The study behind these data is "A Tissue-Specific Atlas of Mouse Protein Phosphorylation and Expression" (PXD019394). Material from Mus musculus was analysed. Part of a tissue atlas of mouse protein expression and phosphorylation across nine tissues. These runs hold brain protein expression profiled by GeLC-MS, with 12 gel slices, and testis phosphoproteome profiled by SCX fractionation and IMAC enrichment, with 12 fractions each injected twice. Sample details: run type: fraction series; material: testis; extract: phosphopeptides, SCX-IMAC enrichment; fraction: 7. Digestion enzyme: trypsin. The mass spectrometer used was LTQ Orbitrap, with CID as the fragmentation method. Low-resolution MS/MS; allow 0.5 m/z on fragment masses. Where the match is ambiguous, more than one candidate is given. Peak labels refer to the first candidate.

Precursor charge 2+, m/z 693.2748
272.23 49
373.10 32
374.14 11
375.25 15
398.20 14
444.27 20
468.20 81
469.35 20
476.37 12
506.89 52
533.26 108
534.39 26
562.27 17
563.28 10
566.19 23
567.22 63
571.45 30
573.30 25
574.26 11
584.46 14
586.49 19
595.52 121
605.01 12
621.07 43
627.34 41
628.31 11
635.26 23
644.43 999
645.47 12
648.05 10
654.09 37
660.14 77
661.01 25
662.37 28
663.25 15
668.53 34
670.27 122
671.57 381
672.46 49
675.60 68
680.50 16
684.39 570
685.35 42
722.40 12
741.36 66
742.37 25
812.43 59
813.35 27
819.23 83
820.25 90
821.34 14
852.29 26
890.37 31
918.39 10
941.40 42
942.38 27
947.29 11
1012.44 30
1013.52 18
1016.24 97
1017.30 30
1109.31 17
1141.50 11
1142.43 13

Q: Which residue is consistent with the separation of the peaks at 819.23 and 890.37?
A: The step is 71.14; alanine (A) has residue mass 71.04 and matches it.

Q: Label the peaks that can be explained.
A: 644.43 [p-H3PO4++], 684.39 [p-H2O++], 1016.24 [b10-H3PO4], 820.25 [y8], 819.23 [b7], 468.20 [b4-H3PO4], 567.22 [y5], 272.23 [y2], 890.37 [b8], 1017.30 [b10-H3PO4 isotope], 566.19 [b4], 635.26 [a5], 821.34 [y8 isotope], 398.20 [y4-H3PO4], 722.40 [y8-H3PO4]

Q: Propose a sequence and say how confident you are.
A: {"[-17.0265]-QRMS[+79.9663]PGVAGS[+79.9663]PR": "secure, 99%"}

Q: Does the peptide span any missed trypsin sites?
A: Number missed: 1, directly after R2.

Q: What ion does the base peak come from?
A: m/z 644.43: p-H3PO4++, the whole peptide after loss of phosphoric acid.

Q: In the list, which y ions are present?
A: y2, y5 and y8.

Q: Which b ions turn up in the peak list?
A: b4, b7 and b8.